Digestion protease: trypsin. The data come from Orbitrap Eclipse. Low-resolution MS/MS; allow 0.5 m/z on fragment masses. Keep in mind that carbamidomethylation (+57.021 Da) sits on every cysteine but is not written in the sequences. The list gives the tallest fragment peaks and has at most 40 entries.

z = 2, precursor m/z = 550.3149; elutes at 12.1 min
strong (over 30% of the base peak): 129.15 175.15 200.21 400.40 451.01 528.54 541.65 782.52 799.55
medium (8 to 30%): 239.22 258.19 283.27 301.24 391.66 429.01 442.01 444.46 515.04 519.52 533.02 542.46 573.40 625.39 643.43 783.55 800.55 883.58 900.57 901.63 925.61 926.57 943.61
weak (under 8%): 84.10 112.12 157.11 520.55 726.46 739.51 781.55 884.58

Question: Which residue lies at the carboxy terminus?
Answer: That is arginine (R).

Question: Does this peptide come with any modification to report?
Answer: Nope.

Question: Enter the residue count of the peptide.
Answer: Peptide length = 9 residues.

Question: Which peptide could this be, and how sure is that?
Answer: AKTPEEIRR, 0.99

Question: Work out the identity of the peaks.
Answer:
- y6^2, 400.40
- precursor-H2O^2, 541.65
- y7^2, 451.01
- y6, 799.55
- b2, 200.21
- y1, 175.15
- y6-NH3, 782.52
- b3, 301.24
- y6 13C, 800.55
- y7-H2O^2, 442.01
- y7, 900.57
- b8, 925.61
- y8^2, 515.04
- y7-NH3, 883.58
- y6-NH3 13C, 783.55
- y3, 444.46
- y4, 573.40
- b3-H2O, 283.27
- b8 13C, 926.57
- y7 13C, 901.63
- y7-NH3 13C, 884.58
- y6-H2O, 781.55
- y1-H2O, 157.11